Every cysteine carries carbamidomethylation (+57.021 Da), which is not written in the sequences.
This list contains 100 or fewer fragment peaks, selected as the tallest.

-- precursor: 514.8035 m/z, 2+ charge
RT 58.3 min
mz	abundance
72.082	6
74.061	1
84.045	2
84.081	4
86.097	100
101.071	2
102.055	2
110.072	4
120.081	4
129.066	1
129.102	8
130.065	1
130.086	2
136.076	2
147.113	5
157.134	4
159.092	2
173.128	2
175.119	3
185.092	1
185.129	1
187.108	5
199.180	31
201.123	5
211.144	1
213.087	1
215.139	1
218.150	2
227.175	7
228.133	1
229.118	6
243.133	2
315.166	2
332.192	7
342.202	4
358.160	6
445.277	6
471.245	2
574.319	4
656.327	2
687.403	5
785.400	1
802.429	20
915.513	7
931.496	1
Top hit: ILDLELNAK
Estimated confidence: confident
PTMs: none | Calculated monoisotopic mass: 1027.5914 Da | Intensity explained: 84% | Protein match: NYN domain-containing protein (MXAN_6701, Q1CXQ5) | Location: 164-172 | Neutral mass: 1027.592 Da
Ion assignments:
86.10 → Imm-L/I
199.18 → a2+
802.43 → y7+
129.10 → y1-H2O+
227.18 → b2+
332.19 → y3+
915.51 → y8+
445.28 → y4+
229.12 → internal LD
358.16 → internal DLE
687.40 → y6+
201.12 → y2-NH3+
147.11 → y1+
84.08 → Imm-K-NH3
342.20 → b3+
574.32 → y5+
471.25 → internal LDLE
218.15 → y2+
315.17 → y3-NH3+
130.09 → y1-NH3+
84.05 → Imm-E-H2O
102.06 → Imm-E
243.13 → internal LE
228.13 → internal LN
785.40 → y7-NH3+
215.14 → internal LE-CO

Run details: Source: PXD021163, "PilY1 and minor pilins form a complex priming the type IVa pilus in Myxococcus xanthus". The sample was prepared from Myxococcus xanthus DK 1622. Conditions of this sample: strain: DK1622 derivative. The proteins had been digested by trypsin. The mass spectrometer used for acquisition was Q Exactive.